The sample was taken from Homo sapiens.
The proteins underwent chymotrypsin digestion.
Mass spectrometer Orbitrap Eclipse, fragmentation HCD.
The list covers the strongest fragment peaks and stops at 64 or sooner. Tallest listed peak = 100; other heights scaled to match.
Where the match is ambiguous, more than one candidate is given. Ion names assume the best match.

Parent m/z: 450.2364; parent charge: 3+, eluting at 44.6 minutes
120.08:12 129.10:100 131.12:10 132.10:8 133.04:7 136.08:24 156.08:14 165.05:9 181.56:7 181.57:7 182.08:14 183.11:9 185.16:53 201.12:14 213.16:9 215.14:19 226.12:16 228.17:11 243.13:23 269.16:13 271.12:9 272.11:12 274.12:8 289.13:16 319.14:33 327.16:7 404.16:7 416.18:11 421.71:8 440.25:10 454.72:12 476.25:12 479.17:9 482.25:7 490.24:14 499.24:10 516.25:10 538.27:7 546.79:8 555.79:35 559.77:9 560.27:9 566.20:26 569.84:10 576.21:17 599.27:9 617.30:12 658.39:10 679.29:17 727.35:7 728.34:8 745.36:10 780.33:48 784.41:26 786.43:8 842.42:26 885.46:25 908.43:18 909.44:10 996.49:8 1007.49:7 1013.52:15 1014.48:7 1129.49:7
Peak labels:
133.04	immonium C(cam)
136.08	immonium Y
182.08	y(1)
185.16	a(2)
213.16	b(2)
319.14	y(2)
454.72	y(7)^2
479.17	y(3)
559.77	y(9)-H2O^2
560.27	y(9)-H2O^2 M+1
566.20	y(4)
679.29	y(5)
780.33	y(6)
908.43	y(7)
1007.49	y(8)
Best hit: VIEVKTISC[Carbamidomethyl]HY, secure, 99%
Mods: carbamidomethylation on C9
Elemental formula: C60H97N15O18S
Calculated mass: 1347.6857 Da
Precursor error: +1.3 ppm
Bonds covered: 9 of 10
Protein's organism: Homo sapiens
Measured neutral mass: 1347.687 Da